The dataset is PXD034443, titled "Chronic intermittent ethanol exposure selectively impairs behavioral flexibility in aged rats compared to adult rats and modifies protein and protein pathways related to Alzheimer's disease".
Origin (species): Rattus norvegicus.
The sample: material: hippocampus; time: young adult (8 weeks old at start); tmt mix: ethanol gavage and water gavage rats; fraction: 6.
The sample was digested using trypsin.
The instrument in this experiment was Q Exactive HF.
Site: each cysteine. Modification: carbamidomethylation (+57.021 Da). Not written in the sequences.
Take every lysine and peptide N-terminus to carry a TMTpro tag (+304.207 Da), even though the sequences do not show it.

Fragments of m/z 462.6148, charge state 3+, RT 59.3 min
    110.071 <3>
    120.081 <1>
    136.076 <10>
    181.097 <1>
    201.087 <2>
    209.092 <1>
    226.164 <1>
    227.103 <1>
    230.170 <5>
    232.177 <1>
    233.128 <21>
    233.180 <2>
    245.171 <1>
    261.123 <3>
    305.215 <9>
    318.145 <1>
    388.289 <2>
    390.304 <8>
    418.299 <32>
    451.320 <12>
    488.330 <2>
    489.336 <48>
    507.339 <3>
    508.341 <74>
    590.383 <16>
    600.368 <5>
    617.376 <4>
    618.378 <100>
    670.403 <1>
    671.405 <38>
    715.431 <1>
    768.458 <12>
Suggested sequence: LAEPYGK, 0.99
Modified residues: only the fixed ones
Theoretical neutral mass: 1384.8211 Da
Share of listed intensity explained: 94%
Backbone bonds with an ion: 6 of 6
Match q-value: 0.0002
Source protein: Matrin-3 (Matr3, P43244)
What each peak is:
ion	m/z
imm. Y	136.076
AE internal	201.087
EP-H2O internal	209.092
y1++	226.164
EP internal	227.103
PY-CO internal	233.128
PY internal	261.123
cleaved tag	305.215
PYG internal	318.145
a1	390.304
b1	418.299
y1	451.320
b2	489.336
y2	508.341
a3	590.383
b3-H2O	600.368
b3	618.378
y3	671.405
b4	715.431
y4	768.458